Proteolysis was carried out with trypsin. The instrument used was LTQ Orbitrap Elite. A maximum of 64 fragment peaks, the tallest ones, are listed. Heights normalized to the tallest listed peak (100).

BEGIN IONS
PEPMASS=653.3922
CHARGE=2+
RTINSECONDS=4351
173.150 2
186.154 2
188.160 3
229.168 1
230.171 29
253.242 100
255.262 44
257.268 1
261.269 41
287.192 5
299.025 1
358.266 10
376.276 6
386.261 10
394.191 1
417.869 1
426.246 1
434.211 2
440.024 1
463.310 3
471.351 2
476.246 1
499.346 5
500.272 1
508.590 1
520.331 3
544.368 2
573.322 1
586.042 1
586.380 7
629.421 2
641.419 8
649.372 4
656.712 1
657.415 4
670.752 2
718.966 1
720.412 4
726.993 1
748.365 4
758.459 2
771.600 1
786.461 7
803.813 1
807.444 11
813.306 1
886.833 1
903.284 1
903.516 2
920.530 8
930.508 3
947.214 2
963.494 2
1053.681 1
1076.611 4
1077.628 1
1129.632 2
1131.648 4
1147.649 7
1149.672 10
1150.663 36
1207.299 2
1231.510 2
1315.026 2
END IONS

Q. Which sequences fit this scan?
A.
- (tmt)-GVISAEGSK(tmt) (near certain, 99%)

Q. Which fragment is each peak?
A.
  230.171 whole tag
  287.192 b1
  358.266 a2
  376.276 y1
  386.261 b2
  463.310 y2
  471.351 a3
  499.346 b3
  520.331 y3
  586.380 b4
  629.421 a5
  649.372 y4
  657.415 b5
  720.412 y5
  758.459 a6
  786.461 b6
  807.444 y6
  920.530 y7
  930.508 b8

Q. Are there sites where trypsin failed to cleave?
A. Missed cleavages: none.

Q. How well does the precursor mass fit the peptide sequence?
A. Calculation gives m/z 653.3926, hence an error of -0.5 ppm.